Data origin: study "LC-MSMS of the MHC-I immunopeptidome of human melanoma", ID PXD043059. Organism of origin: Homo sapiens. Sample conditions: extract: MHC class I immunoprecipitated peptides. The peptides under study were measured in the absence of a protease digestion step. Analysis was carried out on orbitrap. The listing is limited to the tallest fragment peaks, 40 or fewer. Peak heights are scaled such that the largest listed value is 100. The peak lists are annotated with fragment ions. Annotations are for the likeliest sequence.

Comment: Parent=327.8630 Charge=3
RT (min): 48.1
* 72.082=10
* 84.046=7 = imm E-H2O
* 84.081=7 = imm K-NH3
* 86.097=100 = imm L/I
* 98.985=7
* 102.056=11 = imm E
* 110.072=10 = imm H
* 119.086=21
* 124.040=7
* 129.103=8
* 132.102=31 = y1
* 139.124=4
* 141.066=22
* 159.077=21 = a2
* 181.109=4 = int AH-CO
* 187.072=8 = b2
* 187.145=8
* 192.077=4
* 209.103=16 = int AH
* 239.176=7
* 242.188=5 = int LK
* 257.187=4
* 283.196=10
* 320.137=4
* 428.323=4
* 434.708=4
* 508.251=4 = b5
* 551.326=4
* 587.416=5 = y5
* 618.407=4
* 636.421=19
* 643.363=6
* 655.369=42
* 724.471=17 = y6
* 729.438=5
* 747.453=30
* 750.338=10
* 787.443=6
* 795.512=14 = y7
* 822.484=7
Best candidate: GEAHLKTIL
Match confidence: very strong, 99%
Modified residues: none
Molecular formula: C44H76N12O13
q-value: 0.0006
Stretches of unproven order: G1-E2, K6-I8